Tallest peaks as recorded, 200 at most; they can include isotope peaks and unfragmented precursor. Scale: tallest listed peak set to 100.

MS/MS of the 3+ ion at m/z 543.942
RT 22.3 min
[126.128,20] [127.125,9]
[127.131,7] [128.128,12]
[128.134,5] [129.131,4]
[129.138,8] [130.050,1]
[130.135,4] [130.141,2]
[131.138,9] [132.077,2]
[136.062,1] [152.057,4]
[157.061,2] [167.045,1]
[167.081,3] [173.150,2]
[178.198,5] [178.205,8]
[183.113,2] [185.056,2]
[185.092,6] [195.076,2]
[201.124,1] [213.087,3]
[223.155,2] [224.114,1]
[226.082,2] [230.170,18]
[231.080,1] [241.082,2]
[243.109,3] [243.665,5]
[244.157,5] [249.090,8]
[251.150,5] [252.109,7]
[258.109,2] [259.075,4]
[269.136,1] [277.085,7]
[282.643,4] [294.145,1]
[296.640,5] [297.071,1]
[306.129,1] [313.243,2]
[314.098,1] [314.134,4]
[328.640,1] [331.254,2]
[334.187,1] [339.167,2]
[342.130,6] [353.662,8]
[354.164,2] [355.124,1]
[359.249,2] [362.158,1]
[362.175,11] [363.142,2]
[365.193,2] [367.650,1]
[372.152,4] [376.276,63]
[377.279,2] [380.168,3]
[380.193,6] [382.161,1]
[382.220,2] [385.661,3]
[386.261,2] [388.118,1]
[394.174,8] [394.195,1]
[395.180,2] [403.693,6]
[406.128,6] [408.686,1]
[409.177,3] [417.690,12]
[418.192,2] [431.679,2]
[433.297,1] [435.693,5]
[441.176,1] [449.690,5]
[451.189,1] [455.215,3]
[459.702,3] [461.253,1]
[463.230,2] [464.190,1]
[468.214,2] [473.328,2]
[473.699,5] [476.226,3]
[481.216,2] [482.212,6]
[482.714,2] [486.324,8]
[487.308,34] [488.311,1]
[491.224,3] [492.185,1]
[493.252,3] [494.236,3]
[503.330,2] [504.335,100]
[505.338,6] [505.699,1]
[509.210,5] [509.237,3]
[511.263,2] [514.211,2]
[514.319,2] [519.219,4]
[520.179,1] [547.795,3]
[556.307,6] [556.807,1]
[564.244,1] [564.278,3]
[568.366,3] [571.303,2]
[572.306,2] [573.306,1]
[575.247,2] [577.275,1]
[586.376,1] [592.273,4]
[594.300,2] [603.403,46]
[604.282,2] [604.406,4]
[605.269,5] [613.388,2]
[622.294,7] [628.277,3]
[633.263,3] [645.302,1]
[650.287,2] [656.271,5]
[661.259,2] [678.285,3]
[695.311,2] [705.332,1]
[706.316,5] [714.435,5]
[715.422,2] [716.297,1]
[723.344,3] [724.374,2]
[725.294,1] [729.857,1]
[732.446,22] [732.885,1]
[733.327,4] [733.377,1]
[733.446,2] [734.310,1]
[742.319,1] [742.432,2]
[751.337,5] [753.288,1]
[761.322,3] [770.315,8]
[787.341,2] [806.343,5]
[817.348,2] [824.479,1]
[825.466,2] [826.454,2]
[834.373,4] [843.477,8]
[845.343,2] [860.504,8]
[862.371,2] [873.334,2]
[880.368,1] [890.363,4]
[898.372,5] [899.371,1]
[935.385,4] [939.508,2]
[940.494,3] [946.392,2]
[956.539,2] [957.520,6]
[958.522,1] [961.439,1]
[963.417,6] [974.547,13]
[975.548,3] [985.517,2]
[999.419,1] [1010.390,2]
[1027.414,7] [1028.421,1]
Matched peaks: y1 = 376.28 | y2 = 504.34 | y3 = 603.40 | y4 = 732.45 | y5 = 860.50 | y6 = 974.55 | y7^2+ = 556.31 | b2 = 277.09 | b3 = 406.13 | b5 = 656.27 | b5^2+ = 328.64 | b6 = 770.32 | b6^2+ = 385.66 | b7 = 898.37 | b7^2+ = 449.69 | b8 = 1027.41 | b8^2+ = 514.21 | y1-NH3 = 359.25 | y2-H2O = 486.32 | y2-NH3 = 487.31 | y2-NH3^2+ = 244.16 | y3-NH3 = 586.38 | y4-H2O = 714.44 | y4-NH3 = 715.42 | y5-NH3 = 843.48 | y6-H2O = 956.54 | y6-NH3 = 957.52 | y7-NH3^2+ = 547.80 | y10-H2O^2+ = 732.89 | y10-NH3^2+ = 733.38 | b2-CH4SO = 213.09 | b2-H2O = 259.08 | b3-CH4SO = 342.13 | b3-H2O = 388.12 | b4-CH4SO = 455.22 | b5-CH4SO = 592.27 | b6-CH4SO = 706.32 | b6-NH3 = 753.29 | b7-CH4SO = 834.37 | b7-H2O = 880.37 | b7-NH3^2+ = 441.18 | b8-CH4SO = 963.42 | b8-NH3 = 1010.39 | b8-NH3^2+ = 505.70 | a2 = 249.09 | a5 = 628.28 | a6 = 742.32 | a8 = 999.42 | LH-CO internal = 223.16 | HN-CO internal = 224.11 | NQ internal = 243.11 | LH internal = 251.15 | HN internal = 252.11 | QE internal = 258.11 | LHN internal = 365.19 | NQE internal = 372.15 | HNQ internal = 380.17 | ELH internal = 380.19 | LHNQ internal = 493.25 | ELHN internal = 494.24 | HNQE internal = 509.21 | EELH internal = 509.24 | tag ion = 230.17 | reporter = 126.13 | reporter = 127.13 | reporter = 127.13 | reporter = 128.13 | reporter = 128.13 | reporter = 129.13 | reporter = 129.14 | reporter = 130.14 | reporter = 130.14 | reporter = 131.14 | y1 iso1 = 377.28 | y2-NH3 iso1 = 488.31 | y2 iso1 = 505.34 | y7^2+ iso1 = 556.81 | y3 iso1 = 604.41 | b7 iso1 = 899.37 | y6-NH3 iso1 = 958.52 | y6 iso1 = 975.55 | b8 iso1 = 1028.42
Interpretation: M[Oxidation]EELHNQEVQK[TMT6plex]
Conf.: very strong
Mods: oxidation on M1 and a TMT 6/10/11-plex tag on K11
Formula: C65[13C]4H113N18[15N]O24S
Bond coverage: 9 of 10
Taxon: Mus musculus
Observed mass: 1628.804 Da

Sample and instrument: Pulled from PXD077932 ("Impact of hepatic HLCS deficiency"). Sample organism: Mus musculus. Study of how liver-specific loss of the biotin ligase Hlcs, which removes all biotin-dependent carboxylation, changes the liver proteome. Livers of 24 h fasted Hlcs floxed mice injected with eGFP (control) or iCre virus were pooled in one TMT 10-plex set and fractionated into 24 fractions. Sample details: run type: fraction series; material: liver; genotype: Hlcs floxed; time: 24 h fasted; tmt mix: eGFP-injected control and iCre-injected Hlcs liver knockout; fraction: 19. Enzyme used for proteolysis: trypsin. Instrument: Orbitrap Fusion Lumos (fragmentation by HCD).